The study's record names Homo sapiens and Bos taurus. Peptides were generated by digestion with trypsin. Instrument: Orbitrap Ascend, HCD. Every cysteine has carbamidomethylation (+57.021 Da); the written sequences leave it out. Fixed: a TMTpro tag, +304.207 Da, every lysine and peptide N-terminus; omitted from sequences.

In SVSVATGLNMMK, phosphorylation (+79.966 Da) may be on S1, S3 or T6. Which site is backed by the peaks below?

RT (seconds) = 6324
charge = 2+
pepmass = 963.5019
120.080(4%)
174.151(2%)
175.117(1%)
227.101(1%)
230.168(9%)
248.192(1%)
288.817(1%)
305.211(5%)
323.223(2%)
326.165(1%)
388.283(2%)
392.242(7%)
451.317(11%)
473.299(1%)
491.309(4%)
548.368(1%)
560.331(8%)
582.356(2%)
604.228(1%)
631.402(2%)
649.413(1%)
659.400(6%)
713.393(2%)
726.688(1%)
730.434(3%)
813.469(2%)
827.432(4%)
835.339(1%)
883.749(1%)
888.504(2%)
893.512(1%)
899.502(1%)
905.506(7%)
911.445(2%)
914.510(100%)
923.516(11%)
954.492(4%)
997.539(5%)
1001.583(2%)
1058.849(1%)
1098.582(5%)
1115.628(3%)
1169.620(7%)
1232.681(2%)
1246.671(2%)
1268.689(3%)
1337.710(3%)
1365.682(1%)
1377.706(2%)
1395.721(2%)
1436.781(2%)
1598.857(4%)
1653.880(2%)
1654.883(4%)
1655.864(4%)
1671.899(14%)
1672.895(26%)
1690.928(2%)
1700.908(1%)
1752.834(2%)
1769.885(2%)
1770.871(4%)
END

Evidence: b1 at 392.242 and b2 at 491.309. Fits S3. Does not fit S1. It is S3, and not T6, that fits y7 at 1098.582, y8 at 1169.620 and y9 at 1268.689. The modification is placed on S3, which gives SVS(+79.97)VATGLNMMK.

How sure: firm
Ions assigned: 914.510 p-98^2+, 451.317 y1, 560.331 b3-98, 1169.620 y8, 392.242 b1, 659.400 b4-98, 1098.582 y7, 997.539 y6, 305.211 whole tag, 827.432 y4, 491.309 b2, 954.492 p-18^2+, 730.434 b5-98, 1337.710 y10-98, 1268.689 y9, 1115.628 b9-98, 1001.583 b8-98, 1377.706 b11-98, 1246.671 b10-98, 1436.781 y11-98, 888.504 b7-98, 582.356 y2, 911.445 b6-18, 713.393 y3, 473.299 b2-18